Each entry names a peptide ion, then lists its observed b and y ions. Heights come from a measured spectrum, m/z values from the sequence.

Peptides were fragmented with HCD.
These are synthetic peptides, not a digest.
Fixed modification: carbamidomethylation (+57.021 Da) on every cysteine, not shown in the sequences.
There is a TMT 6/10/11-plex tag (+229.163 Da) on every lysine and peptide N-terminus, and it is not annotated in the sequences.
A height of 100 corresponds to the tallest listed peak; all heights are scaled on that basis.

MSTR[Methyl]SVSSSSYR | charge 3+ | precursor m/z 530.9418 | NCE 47
m=175.1190 i=100 y1
m=338.1823 i=13 y2
m=360.2072 i=13 b4^2
m=361.2107 i=34 b1
m=425.2143 i=10 y3
m=448.2427 i=81 b2
m=453.2574 i=3 b6^2
m=512.2463 i=16 y4
m=540.2895 i=4 b8^2
m=549.2904 i=16 b3
m=572.2913 i=3 y10^2
m=583.8055 i=4 b9^2
m=599.2784 i=19 y5
m=686.3104 i=41 y6
m=785.3788 i=11 y7
m=872.4108 i=14 y8

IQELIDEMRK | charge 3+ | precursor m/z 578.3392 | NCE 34
m=266.6920 i=1 y2^2
m=332.2123 i=73 y3^2
m=343.2543 i=12 b1
m=376.2757 i=17 y1
m=396.7336 i=100 y4^2
m=454.2471 i=3 y5^2
m=471.3128 i=4 b2
m=510.7891 i=2 y6^2
m=567.3311 i=17 y7^2
m=600.3555 i=20 b3
m=631.8524 i=3 y8^2
m=679.3710 i=5 b9^2
m=695.8817 i=19 y9^2
m=713.4395 i=14 b4
m=792.4599 i=1 y4
m=826.5236 i=4 b5
m=907.4869 i=1 y5
m=941.5505 i=23 b6
m=1070.5931 i=9 b7

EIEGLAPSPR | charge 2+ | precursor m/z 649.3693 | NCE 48
m=175.1190 i=30 y1
m=272.1717 i=36 y2
m=359.2128 i=100 b1
m=456.2565 i=21 y4
m=472.2969 i=29 b2
m=527.2936 i=8 y5
m=601.3395 i=37 b3
m=658.3609 i=97 b4
m=697.3992 i=23 y7
m=771.4450 i=40 b5
m=826.4418 i=5 y8
m=842.4821 i=15 b6
m=939.5258 i=8 y9

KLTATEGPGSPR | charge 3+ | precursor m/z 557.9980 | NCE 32
m=175.1190 i=51 y1
m=257.1426 i=8 y5^2
m=272.1717 i=28 y2
m=285.6534 i=7 y6^2
m=294.2177 i=39 b1^2
m=350.7597 i=45 b2^2
m=401.2836 i=70 b3^2
m=416.2252 i=7 y4
m=436.8021 i=49 b4^2
m=487.3260 i=46 b5^2
m=513.2780 i=28 y5
m=551.8472 i=100 b6^2
m=570.2994 i=99 y6
m=580.3580 i=67 b7^2
m=587.4281 i=7 b1
m=657.3951 i=38 b9^2
m=699.3420 i=28 y7
m=700.9111 i=63 b10^2
m=749.4375 i=24 b11^2
m=800.3897 i=32 y8
m=871.4268 i=37 y9
m=972.4745 i=30 y10
m=1085.5586 i=14 y11

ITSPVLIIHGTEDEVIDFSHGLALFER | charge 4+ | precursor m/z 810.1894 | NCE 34
m=175.1190 i=24 y1
m=226.1186 i=2 y3^2
m=304.1616 i=3 y2
m=343.2543 i=12 b1
m=444.3019 i=6 b2
m=451.2299 i=8 y3
m=471.7614 i=23 y8^2
m=515.2775 i=8 y9^2
m=531.3340 i=31 b3
m=564.3140 i=10 y4
m=588.8116 i=8 y10^2
m=602.3868 i=7 b9^2
m=630.8975 i=8 b10^2
m=635.3511 i=24 y5
m=646.3251 i=7 y11^2
m=681.4213 i=5 b11^2
m=702.8671 i=8 y12^2
m=724.6834 i=13 y19^3
m=727.4551 i=75 b5
m=745.9426 i=9 b12^2
m=748.4352 i=20 y6
m=803.4561 i=15 b13^2
m=805.4567 i=80 y7
m=840.5392 i=100 b6
m=867.9774 i=42 b14^2
m=868.4688 i=44 b22^3
m=917.5116 i=23 b15^2
m=942.5156 i=30 y8
m=953.6233 i=59 b7
m=974.0536 i=6 b16^2
m=1017.9920 i=16 y18^2
m=1029.5476 i=31 y9
m=1031.5671 i=28 b17^2
m=1066.7074 i=36 b8
m=1086.5215 i=16 y19^2
m=1176.6160 i=27 y10
m=1291.6429 i=32 y11
m=1404.7271 i=22 y12
m=1503.7954 i=7 y13
m=1632.8380 i=5 y14

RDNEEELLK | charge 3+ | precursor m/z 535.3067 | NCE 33
m=193.6393 i=2 b1^2
m=245.1835 i=5 y2^2
m=251.1528 i=39 b2^2
m=301.7256 i=2 y3^2
m=308.1742 i=11 b3^2
m=372.6955 i=30 b4^2
m=376.2757 i=91 y1
m=386.2713 i=3 b1
m=437.2168 i=51 b5^2
m=489.3598 i=96 y2
m=501.2982 i=3 b2
m=501.7381 i=100 b6^2
m=558.2802 i=62 b7^2
m=602.4438 i=45 y3
m=614.8222 i=22 b8^2
m=615.3412 i=11 b3
m=731.4865 i=26 y4
m=744.3838 i=2 b4
m=860.5291 i=11 y5
m=873.4264 i=4 b5
m=1002.4690 i=12 b6
m=1103.6146 i=5 y7
m=1115.5530 i=5 b7
m=1228.6371 i=3 b8